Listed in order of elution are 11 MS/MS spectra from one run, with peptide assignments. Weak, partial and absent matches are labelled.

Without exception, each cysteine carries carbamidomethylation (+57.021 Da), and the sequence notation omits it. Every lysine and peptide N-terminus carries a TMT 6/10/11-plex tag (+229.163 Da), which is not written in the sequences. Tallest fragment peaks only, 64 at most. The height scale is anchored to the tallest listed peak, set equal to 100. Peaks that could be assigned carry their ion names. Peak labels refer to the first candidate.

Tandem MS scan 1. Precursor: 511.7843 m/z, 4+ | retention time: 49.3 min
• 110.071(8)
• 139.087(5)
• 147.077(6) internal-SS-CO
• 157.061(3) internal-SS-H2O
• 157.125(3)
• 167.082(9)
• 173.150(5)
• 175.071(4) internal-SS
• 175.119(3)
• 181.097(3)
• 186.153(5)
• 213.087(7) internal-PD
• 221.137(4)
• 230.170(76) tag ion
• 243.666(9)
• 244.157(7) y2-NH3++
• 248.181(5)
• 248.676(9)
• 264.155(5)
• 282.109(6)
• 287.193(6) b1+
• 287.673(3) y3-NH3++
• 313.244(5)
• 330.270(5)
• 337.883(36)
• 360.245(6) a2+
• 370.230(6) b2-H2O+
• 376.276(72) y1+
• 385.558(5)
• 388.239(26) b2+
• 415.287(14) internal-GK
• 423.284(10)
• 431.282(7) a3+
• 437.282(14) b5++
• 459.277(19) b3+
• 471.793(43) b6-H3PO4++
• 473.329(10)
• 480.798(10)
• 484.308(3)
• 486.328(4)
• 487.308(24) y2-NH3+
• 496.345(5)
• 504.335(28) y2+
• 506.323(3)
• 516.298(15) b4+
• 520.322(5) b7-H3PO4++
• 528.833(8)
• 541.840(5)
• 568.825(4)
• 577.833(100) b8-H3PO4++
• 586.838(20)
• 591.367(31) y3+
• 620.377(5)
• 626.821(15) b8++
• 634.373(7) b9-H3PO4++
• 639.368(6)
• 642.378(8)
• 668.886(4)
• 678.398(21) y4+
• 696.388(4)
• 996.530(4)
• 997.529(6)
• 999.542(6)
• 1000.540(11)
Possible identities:
* GTAGKS(ph)PDLSSQK picked at isotope +1 - 0.99
Residues the ladder does not order: S6-D8

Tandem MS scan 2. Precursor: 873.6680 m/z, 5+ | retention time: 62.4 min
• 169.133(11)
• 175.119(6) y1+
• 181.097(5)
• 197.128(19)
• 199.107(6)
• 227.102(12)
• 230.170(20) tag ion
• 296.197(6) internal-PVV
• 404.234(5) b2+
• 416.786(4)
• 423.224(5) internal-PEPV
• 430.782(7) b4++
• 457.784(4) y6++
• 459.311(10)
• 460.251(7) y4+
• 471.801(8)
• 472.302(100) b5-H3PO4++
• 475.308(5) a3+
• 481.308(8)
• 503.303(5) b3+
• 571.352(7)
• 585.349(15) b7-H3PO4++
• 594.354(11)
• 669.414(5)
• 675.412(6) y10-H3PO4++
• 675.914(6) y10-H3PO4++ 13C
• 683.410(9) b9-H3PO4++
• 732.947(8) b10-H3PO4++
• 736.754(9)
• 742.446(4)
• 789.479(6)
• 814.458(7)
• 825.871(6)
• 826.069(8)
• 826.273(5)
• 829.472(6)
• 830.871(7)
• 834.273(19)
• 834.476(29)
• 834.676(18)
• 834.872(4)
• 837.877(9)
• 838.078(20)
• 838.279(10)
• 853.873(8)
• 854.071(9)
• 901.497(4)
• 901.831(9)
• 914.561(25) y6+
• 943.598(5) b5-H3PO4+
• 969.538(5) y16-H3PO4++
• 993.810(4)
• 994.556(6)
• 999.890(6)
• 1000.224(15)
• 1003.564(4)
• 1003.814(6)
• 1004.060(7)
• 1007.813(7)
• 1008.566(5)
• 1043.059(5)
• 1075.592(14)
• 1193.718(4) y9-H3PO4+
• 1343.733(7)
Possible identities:
* SSVKT(ph)PEPVVPTAPELRPSTSTDRPVT(ph)PKPTSR picked at isotope +2 - 0.85
* none of these - 0.15
Residues the ladder does not order: S1-S2, T5-T27, P28-K29, P30-S32

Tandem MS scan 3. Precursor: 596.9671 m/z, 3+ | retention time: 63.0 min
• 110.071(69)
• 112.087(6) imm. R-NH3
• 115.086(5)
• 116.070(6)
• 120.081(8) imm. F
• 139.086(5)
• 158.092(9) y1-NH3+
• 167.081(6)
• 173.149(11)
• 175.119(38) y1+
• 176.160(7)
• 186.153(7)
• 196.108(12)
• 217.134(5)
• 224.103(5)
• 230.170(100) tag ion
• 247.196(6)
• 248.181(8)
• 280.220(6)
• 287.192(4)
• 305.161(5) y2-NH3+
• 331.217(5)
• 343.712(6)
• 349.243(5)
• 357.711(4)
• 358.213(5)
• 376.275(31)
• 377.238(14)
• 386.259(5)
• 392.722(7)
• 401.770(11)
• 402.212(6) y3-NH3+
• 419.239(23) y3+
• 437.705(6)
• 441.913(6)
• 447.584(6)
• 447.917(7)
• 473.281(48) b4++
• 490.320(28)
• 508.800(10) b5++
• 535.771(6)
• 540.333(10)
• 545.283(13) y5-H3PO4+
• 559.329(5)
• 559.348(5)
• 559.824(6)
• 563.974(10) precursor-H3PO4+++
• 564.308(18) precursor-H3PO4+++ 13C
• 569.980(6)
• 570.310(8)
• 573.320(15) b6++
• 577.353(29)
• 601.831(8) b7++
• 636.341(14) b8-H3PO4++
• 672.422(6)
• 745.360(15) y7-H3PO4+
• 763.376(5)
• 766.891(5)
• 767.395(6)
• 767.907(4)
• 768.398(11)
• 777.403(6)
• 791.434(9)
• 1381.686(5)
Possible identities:
* KGWDAEGS(ph)PFR picked at isotope +1 - 0.99
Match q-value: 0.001
Residues the ladder does not order: K1-D4, P9-F10

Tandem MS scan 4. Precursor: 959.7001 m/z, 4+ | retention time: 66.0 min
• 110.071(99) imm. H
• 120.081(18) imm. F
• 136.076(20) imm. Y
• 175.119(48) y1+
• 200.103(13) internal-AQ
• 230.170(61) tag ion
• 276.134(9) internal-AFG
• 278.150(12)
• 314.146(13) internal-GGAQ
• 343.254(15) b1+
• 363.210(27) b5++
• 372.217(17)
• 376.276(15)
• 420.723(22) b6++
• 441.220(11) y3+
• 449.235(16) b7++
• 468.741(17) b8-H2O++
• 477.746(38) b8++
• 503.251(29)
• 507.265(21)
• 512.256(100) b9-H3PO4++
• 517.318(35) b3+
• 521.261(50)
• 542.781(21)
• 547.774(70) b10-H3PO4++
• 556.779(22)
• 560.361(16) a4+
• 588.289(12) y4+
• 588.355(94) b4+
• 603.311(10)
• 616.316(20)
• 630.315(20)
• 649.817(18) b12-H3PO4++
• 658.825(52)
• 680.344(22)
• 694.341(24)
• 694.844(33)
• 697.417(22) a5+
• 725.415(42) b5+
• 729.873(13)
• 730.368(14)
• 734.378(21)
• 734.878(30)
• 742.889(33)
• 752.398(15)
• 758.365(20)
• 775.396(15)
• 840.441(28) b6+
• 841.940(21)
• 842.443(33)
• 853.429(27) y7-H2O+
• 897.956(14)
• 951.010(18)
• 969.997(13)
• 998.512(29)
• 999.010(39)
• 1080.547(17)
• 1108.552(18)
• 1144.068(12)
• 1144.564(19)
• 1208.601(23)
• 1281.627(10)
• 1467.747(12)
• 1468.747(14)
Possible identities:
* LSSAHN(deam)GGS(ph)AFGAAGYGGAQPTPPM(ox)PTRPVSFHER - 0.90
Residues the ladder does not order: S9-S31, H33-E34

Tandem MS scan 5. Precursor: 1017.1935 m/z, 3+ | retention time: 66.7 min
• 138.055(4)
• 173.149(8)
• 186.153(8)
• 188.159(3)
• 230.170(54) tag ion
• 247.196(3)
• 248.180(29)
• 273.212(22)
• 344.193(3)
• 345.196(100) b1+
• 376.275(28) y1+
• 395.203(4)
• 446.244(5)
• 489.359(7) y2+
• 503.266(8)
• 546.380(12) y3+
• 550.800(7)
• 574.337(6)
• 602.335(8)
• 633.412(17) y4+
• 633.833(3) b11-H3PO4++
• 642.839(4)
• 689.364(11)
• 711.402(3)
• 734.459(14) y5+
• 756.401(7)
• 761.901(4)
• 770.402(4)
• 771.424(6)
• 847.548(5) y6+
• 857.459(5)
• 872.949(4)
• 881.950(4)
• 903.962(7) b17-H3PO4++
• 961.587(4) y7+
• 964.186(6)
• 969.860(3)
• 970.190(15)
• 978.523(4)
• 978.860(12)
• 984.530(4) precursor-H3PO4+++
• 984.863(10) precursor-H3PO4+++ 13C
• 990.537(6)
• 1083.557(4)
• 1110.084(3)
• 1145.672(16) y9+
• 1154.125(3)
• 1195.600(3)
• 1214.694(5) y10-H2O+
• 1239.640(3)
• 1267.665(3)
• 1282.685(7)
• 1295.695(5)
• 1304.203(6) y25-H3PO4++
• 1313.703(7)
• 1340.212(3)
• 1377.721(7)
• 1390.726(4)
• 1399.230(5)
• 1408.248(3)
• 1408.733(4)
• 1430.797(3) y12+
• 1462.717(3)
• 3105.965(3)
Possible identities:
* N(deam)T(ph)GVSPASRPSPGTPTSPSNLTSGLK - 0.90
Residues the ladder does not order: T2-T14, P15-S17, P18-S19

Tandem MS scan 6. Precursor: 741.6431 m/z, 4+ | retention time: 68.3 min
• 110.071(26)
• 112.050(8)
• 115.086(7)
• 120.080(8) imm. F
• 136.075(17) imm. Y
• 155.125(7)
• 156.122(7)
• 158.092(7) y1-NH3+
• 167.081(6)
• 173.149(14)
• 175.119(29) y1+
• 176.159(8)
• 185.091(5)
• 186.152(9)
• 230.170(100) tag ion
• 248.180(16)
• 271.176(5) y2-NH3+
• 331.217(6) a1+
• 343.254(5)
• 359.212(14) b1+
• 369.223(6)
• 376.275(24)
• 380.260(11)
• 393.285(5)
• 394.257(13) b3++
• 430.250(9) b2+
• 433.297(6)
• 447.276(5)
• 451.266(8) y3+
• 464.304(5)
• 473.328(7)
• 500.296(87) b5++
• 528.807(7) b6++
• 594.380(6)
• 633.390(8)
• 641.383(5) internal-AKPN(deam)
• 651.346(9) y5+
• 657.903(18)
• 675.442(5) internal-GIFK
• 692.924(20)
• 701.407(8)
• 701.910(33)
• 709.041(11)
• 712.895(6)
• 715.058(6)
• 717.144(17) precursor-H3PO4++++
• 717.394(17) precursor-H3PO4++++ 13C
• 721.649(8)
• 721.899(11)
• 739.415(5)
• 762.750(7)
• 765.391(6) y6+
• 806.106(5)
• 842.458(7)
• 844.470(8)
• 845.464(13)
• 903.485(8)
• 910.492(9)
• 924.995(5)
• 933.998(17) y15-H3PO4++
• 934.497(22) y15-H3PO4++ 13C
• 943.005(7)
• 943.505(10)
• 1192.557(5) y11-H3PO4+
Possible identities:
* EAKPN(deam)GIFKGS(ph)TAENAEYLR - 0.90
Residues the ladder does not order: P4-N5, I7-E14, A16-E17, Y18-L19

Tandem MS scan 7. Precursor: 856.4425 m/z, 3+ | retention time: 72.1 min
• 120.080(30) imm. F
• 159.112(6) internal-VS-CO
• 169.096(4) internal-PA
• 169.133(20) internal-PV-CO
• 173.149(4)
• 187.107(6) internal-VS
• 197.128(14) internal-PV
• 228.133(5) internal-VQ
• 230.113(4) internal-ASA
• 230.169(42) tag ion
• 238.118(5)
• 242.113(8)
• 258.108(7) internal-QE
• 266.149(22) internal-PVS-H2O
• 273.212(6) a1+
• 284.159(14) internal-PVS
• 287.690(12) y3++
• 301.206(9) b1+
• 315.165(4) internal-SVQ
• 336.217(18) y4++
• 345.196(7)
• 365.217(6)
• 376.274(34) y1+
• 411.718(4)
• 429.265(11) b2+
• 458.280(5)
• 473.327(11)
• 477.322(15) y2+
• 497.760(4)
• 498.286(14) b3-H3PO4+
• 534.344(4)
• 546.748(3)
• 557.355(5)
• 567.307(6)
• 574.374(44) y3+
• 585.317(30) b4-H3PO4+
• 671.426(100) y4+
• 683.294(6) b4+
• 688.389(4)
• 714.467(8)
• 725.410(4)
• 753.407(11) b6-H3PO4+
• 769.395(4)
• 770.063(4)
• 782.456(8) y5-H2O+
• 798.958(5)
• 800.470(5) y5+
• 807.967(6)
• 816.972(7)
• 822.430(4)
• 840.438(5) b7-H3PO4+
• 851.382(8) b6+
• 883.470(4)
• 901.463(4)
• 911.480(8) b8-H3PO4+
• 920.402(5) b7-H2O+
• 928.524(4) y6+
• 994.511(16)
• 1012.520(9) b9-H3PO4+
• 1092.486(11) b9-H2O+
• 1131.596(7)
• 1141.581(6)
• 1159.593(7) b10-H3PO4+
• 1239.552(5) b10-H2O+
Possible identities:
* AQS(ph)SPASATFPVSVQEPPTK - 0.55
* AQSS(ph)PASATFPVSVQEPPTK - 0.40
Too few site-determining ions to place the modification firmly.

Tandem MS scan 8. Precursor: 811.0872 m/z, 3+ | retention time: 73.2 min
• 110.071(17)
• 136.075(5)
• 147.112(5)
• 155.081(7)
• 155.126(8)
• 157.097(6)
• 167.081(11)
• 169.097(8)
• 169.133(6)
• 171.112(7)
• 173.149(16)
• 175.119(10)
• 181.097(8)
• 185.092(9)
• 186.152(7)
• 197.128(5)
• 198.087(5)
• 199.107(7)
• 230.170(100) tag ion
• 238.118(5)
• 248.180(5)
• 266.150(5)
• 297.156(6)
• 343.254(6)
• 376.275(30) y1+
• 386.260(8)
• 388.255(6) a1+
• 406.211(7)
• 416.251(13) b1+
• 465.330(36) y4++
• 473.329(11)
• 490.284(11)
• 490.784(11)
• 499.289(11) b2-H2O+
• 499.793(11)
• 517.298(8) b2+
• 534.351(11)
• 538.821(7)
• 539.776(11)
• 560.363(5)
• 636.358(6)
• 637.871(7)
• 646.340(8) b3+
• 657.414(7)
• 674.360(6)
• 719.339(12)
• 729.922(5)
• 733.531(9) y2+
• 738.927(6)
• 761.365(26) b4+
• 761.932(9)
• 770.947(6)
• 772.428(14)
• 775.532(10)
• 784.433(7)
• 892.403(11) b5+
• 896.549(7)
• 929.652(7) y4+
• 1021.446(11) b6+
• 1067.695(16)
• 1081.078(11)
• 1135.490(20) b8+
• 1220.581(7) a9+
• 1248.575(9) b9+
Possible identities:
* WTEDMEGGISS(ph)PVKK - 0.95
* WTEDMEGGIS(ph)SPVKK - 0.05
Too few site-determining ions to place the modification firmly.
Residues the ladder does not order: S10-S11, P12-V13

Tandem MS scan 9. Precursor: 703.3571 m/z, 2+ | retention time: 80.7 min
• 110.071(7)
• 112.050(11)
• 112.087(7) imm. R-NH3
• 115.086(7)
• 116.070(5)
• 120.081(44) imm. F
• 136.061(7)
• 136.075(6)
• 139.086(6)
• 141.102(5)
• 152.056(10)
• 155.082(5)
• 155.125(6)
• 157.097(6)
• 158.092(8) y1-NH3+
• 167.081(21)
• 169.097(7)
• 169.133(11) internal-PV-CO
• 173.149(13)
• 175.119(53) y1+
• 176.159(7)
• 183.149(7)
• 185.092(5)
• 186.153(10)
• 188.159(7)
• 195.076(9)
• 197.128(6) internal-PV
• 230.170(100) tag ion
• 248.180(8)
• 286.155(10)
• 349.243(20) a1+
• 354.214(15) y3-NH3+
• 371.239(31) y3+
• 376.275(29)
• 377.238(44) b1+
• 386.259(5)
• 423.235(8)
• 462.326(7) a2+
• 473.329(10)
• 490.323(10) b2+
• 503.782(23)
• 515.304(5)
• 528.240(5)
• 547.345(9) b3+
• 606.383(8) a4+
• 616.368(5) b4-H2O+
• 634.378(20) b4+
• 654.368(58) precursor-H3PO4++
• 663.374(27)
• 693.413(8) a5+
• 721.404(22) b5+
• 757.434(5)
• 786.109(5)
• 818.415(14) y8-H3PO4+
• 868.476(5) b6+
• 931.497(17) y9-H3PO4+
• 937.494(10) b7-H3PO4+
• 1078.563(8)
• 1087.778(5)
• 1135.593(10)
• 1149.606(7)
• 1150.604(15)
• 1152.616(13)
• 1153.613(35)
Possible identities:
* FLGSSFS(ph)PVR - 0.98
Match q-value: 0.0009
Residues the ladder does not order: P8-V9

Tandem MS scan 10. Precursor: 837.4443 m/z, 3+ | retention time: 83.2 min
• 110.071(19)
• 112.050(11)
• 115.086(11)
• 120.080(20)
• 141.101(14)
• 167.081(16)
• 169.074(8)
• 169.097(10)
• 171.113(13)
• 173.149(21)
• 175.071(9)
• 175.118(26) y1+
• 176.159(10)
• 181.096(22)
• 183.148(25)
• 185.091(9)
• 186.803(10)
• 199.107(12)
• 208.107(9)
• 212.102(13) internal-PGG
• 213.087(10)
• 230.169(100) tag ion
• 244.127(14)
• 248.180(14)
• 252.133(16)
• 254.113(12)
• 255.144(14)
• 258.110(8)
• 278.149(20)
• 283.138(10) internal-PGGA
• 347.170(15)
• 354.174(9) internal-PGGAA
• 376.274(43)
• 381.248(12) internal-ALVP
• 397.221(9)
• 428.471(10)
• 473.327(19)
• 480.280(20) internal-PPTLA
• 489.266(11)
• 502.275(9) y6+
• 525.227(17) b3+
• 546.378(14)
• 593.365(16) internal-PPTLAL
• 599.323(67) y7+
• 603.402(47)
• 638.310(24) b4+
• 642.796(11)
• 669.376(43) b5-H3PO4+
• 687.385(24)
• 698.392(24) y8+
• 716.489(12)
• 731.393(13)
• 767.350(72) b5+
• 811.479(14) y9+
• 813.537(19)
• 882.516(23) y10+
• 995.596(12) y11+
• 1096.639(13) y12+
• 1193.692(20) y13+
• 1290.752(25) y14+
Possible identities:
* S(ph)GALEPPTSAPPTLALVPGGAAAR - 0.99
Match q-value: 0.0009
Residues the ladder does not order: S1-A3, P6-A10, G19-A23

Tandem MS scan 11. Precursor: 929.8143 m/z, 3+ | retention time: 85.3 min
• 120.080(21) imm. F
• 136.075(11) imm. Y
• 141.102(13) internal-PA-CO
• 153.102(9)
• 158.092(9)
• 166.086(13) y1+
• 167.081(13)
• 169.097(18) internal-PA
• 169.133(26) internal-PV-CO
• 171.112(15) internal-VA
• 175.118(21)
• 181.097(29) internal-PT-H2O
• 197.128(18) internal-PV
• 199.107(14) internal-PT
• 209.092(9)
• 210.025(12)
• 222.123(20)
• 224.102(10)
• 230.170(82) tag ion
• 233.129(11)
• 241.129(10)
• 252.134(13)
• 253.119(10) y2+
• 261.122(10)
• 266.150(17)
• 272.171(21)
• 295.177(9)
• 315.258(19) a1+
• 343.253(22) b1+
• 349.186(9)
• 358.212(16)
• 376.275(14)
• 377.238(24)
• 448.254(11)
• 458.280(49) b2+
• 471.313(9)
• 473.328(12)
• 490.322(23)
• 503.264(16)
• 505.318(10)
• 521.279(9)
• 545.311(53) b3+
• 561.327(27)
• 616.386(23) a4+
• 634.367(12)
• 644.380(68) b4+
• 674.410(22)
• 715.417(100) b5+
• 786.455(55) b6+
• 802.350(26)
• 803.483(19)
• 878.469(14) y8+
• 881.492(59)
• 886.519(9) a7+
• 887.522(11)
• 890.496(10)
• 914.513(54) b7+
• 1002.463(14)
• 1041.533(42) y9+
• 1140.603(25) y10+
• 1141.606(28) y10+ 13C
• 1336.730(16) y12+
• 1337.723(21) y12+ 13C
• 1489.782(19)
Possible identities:
* IDSVAAQPTATS(ph)PVVYTRPAISSF - 0.70
* IDSVAAQPT(ph)ATSPVVYTRPAISSF - 0.15
* IDSVAAQPTAT(ph)SPVVYTRPAISSF - 0.10
Too few site-determining ions to place the modification firmly.

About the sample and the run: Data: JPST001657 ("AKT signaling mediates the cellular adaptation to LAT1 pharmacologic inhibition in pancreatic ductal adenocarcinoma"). Sample source (organism): Homo sapiens. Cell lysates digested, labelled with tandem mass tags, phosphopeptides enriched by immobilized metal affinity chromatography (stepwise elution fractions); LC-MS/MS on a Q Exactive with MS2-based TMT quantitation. Digested with trypsin. Measured on Q Exactive.